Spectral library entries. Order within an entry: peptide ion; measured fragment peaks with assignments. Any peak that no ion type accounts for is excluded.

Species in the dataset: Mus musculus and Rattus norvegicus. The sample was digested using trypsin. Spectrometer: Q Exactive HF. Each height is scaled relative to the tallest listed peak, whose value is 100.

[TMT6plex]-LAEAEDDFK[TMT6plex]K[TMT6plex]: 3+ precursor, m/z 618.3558
pic 120.080 / 4 "imm F"
pic 230.169 / 100 "whole tag"
pic 315.257 / 12 "a1"
pic 343.252 / 12 "b1"
pic 376.273 / 14 "y1"
pic 386.295 / 4 "a2"
pic 414.288 / 11 "b2"
pic 440.802 / 30 "y3^2+"
pic 498.314 / 24 "y4^2+"
pic 543.331 / 10 "b3"
pic 555.828 / 7 "y5^2+"
pic 612.355 / 4 "p-H2O^3+"
pic 614.366 / 3 "b4"
pic 655.869 / 7 "y7^2+"
pic 743.408 / 4 "b5"
pic 755.908 / 14 "y9^2+"
pic 858.432 / 14 "b6"
pic 973.459 / 19 "b7"
Reliability: 99%

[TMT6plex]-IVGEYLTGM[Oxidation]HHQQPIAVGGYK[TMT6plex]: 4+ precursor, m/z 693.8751
pic 110.071 / 45 "imm H"
pic 136.075 / 54 "imm Y"
pic 183.148 / 24 "internal-PI-CO"
pic 211.143 / 10 "internal-PI"
pic 230.169 / 100 "whole tag"
pic 266.123 / 8 "internal-HQ"
pic 282.180 / 8 "internal-PIA"
pic 315.257 / 14 "a1"
pic 343.252 / 28 "b1"
pic 376.273 / 68 "y1"
pic 442.320 / 16 "b2"
pic 499.341 / 18 "b3"
pic 539.336 / 15 "y2"
pic 580.626 / 45 "b13^3+"
pic 596.357 / 30 "y3"
pic 600.390 / 16 "a4"
pic 612.978 / 10 "b14^3+"
pic 613.311 / 15 "b14^3+ isotope"
pic 628.383 / 53 "b4"
pic 650.672 / 9 "b15^3+"
pic 653.378 / 89 "y4"
pic 752.446 / 23 "y5"
pic 791.444 / 34 "b5"
pic 806.408 / 14 "b12^2+"
pic 823.483 / 33 "y6"
pic 870.436 / 36 "b13^2+"
pic 904.527 / 11 "b6"
Reliability: 99%